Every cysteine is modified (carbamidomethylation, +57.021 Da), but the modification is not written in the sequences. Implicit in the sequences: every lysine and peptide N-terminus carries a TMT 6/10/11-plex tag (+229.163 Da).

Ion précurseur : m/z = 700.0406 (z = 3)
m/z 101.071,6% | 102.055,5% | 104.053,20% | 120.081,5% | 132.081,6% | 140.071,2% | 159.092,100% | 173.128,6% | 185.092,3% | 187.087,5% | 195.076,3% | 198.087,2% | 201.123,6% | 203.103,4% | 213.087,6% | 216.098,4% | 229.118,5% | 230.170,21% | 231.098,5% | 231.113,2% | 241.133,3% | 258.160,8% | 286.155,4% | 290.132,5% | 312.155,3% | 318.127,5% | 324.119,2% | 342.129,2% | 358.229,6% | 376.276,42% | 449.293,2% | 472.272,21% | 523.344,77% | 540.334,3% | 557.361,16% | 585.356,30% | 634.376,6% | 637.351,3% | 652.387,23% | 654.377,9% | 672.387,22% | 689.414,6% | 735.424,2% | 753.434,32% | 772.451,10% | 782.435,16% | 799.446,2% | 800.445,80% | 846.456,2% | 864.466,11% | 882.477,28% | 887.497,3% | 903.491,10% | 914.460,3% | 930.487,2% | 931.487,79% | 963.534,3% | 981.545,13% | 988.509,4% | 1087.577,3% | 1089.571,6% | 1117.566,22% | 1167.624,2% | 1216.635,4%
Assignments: immonium Q 101.071, immonium E 102.055, immonium M 104.053, immonium F 120.081, immonium W 159.092, internal IS-CO 173.128, internal SQ-H2O 198.087, internal IS 201.123, internal ET-CO 203.103, internal ET-H2O 213.087, internal SQ 216.098, internal VE 229.118, tag ion 230.170, internal ET 231.098, internal WV-CO 258.160, internal WV 286.155, internal MW-CO 290.132, internal MW 318.127, b1+ 358.229, y1+ 376.276, b2+ 472.272, y2+ 523.344, a3+ 557.361, b3+ 585.356, y3-H2O+ 634.376, y3+ 652.387, b4-H2O+ 654.377, b4+ 672.387, y4-H2O+ 735.424, y4+ 753.434, a5+ 772.451, b5-H2O+ 782.435, b5+ 800.445, y5-H2O+ 864.466, y5+ 882.477, a6+ 903.491, b6-NH3+ 914.460, b6+ 931.487, y6-H2O+ 963.534, y6+ 981.545, a7+ 1089.571, b7+ 1117.566, y7+ 1167.624, b8+ 1216.635
Candidates:
1) QNISQMWVETEFK (confidence 99%)
Modified residues: only the fixed ones
Chemical formula: C89[13C]8H150N20[15N]2O27S
Monoisotopic mass: 2097.0971 Da
Precursor mass error: +1.4 ppm
Explained intensity: 93%
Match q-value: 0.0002
Residues whose order the peaks leave open: none

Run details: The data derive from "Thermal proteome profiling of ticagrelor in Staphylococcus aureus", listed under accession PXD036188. Sample from Staphylococcus aureus. Cells or lysate treated with ticagrelor doses, heated across a temperature range; soluble protein collected, processed by modified SP3, trypsin-digested, TMT-labelled, analysed by shotgun LC-MS/MS on a Q Exactive Orbitrap. Proteins were digested with trypsin. Instrument = Q Exactive.